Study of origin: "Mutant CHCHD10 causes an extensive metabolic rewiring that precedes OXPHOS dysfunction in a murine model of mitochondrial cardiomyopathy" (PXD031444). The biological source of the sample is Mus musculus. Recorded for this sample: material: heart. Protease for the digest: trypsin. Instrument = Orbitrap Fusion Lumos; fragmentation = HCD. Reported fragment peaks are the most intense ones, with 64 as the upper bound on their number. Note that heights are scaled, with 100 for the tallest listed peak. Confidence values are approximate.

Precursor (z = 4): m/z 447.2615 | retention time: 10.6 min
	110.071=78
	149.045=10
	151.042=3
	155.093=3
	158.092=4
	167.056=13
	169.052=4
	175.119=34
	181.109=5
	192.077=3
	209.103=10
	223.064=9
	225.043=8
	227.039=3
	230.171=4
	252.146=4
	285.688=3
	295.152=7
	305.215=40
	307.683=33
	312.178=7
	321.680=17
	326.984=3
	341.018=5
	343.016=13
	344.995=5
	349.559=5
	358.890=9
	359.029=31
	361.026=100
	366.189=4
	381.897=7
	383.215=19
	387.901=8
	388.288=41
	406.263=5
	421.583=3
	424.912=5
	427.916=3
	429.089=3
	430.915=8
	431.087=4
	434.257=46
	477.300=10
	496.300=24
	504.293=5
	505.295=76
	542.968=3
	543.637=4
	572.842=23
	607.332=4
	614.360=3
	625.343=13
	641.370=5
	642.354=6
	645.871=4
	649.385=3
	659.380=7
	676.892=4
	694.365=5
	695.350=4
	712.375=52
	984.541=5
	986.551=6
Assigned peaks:
175.119  y1
312.178  y2
383.215  y3
496.300  y4
625.343  y5
712.375  y6
572.842  y7++
641.370  y8++
427.916  y8+++
676.892  y9++
434.257  b1
505.295  b2
642.354  b3
321.680  b3++
358.890  b4+++
387.901  b5+++
645.871  b6++
430.915  b6+++
158.092  y1-NH3
295.152  y2-NH3
366.189  y3-NH3
607.332  y5-H2O
694.365  y6-H2O
695.350  y6-NH3
406.263  a1
477.300  a2
614.360  a3
181.109  internal-AH-CO
209.103  internal-AH
649.385  internal-K[TMTpro]SE
110.071  Imm-H
305.215  cleaved tag
ID: [TMTpro]-EAHK[TMTpro]SEIAHR (prob. 99%)
PTMs: a TMTpro tag on the N-terminus and a TMTpro tag on K4
Elemental formula: C65[13C]14H130N20[15N]4O22
Matched intensity: 60%
Protein match: Albumin (Alb, P07724)
Organism: Mus musculus
Stretches of unproven order: none